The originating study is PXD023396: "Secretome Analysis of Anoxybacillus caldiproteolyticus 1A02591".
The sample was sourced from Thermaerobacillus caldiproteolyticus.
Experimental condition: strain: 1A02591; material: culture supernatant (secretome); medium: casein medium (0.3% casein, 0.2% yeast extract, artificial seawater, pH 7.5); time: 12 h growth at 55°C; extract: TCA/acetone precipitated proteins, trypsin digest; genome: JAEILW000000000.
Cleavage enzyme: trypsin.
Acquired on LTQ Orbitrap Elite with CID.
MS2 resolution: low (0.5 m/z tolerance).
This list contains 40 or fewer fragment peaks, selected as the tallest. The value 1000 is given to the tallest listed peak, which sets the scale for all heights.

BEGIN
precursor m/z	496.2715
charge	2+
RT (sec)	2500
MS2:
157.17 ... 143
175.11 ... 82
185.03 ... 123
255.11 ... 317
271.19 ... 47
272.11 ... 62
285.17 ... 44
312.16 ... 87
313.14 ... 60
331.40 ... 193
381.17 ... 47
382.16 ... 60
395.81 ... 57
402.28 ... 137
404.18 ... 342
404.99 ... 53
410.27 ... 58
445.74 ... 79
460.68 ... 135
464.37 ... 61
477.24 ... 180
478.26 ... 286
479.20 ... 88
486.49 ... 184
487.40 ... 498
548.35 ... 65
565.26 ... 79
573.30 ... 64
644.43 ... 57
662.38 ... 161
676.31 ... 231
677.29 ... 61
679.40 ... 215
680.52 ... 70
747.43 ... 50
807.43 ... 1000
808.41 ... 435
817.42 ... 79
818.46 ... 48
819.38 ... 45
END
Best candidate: AIGANYAGVR
ID confidence: 99%
Calculated monoisotopic mass: 990.5247 Da
Error: +3.8 ppm
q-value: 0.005
From protein: 2-oxoglutarate ferredoxin oxidoreductase subunit alpha (HNR31_003389, A0A7V9Z9W7)
Position in protein: 258-267
Species: Thermaerobacillus caldiproteolyticus
Cleavage: one end was not made by the enzyme
Order not fixed by the main ion series: G3-A4, A7-V9
Marked peaks:
175.11 → y1
402.28 → y4
565.26 → y5
679.40 → y6
807.43 → y8
404.18 → y8(2+)
460.68 → y9(2+)
185.03 → b2
817.42 → b9
548.35 → y5-17
662.38 → y6-17
410.27 → b5-17
573.30 → b6-17
644.43 → b7-17
157.17 → a2
285.17 → a4
487.40 → prec-18(2+)
680.52 → y6 iso1
808.41 → y8 iso1
818.46 → b9 iso1